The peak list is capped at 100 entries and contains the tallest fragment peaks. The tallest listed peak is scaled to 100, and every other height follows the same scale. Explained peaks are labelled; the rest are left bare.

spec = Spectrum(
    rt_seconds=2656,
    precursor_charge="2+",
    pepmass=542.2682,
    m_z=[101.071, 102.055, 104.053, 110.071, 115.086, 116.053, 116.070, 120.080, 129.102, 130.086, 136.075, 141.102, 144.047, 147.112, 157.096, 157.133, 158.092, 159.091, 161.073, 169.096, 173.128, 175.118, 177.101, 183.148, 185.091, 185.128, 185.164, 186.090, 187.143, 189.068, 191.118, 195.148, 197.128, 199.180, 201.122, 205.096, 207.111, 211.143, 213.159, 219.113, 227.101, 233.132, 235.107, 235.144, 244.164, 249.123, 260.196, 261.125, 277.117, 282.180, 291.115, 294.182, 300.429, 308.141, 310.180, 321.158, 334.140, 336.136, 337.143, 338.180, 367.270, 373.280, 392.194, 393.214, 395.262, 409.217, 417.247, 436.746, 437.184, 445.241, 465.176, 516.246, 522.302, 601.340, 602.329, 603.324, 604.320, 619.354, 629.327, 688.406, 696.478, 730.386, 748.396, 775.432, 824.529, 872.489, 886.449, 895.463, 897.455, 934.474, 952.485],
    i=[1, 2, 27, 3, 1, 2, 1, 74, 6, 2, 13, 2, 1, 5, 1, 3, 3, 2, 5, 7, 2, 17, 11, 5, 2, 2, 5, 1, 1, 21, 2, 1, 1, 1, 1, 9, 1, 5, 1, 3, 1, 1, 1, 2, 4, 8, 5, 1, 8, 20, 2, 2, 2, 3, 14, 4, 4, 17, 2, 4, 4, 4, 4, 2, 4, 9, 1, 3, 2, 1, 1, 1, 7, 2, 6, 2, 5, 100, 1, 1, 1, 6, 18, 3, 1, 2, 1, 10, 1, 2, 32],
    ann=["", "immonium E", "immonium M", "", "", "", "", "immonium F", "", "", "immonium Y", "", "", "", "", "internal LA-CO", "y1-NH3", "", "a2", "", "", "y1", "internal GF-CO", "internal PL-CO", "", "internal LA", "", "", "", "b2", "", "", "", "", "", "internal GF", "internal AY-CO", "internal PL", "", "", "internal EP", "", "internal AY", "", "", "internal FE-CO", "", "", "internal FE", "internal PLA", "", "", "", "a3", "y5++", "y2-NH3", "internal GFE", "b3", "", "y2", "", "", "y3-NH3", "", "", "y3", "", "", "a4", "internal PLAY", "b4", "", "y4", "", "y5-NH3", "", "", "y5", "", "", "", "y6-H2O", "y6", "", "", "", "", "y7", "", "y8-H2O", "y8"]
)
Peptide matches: {"MGFEPLAYR": "99%"}
Mods: none
Elemental formula: C50H74N12O13S
Bond coverage: 8 of 8
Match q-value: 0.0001
Protein match: 4-hydroxyphenylpyruvate dioxygenase (Hpd, P49429)

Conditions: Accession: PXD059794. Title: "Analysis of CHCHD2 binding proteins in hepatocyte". The origin of the sample is Mus musculus. Sample conditions: material: primary hepatocytes; genotype: overexpression of human CHCHD2 (adenovirus); extract: co-immunoprecipitation eluate. The protease used was trypsin. What were the spectra measured on? Q Exactive HF.